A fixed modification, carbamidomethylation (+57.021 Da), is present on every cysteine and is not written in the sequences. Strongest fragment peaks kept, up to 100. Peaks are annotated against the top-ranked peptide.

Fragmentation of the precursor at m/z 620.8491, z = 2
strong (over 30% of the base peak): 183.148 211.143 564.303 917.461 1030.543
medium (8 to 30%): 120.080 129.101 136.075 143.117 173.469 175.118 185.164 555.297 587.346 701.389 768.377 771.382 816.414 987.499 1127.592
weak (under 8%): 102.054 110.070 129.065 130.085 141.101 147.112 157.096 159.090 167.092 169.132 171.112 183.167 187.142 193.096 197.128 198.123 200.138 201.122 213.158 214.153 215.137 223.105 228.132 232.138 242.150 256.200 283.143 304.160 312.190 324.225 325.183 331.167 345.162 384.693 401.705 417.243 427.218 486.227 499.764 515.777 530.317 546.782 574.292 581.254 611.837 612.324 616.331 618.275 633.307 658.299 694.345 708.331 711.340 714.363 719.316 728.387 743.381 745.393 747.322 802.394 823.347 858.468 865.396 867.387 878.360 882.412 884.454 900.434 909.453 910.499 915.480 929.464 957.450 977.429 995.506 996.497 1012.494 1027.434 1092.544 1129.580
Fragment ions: 175.118 -> y(1) +R; 304.160 -> y(2) +E; 417.243 -> y(3) +I; 587.346 -> y(5) +GL; 701.389 -> y(6) +N; 816.414 -> y(7) +D; 917.461 -> y(8) +T; 1030.543 -> y(9) +L; 515.777 -> y(9) 2+; 1127.592 -> y(10) +P; 564.303 -> y(10) 2+; 211.143 -> b(2) +IP; 324.225 -> b(3) +L; 900.434 -> y(8)-NH3; 555.297 -> y(10)-H2O 2+; 183.148 -> a(2); 611.837 -> p-H2O 2+; 612.324 -> p-NH3 2+; 143.117 -> internal GL-CO; 171.112 -> internal GL; 187.142 -> internal LT-CO; 197.128 -> internal LT-H2O; 215.137 -> internal LT; 312.190 -> internal PLT; 427.218 -> internal PLTD; 102.054 -> Imm-E
Candidate sequences:
#1 IPLTDNGLIER [confident]
Calculated mass: 1239.6823 Da | Error: +1.1 ppm | Share of listed intensity explained: 62% | Bonds covered: 9 of 10 | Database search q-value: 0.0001 | Protein: Large ribosomal subunit protein uL30 (ROHU_033250, A0A498LJU3) | Residues: 165-175 | Measured neutral mass: 1239.684 Da | Order not fixed by the main ion series: G7-L8

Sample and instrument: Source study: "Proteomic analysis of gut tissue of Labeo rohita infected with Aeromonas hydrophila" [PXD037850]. Sampled organism(s): Labeo rohita. Experimental condition: material: intestine tissue; treatment: vehicle (PBS injection); time: 48 hours post infection. Proteins were digested with trypsin. Fragment spectra were generated by HCD and measured on Orbitrap Fusion.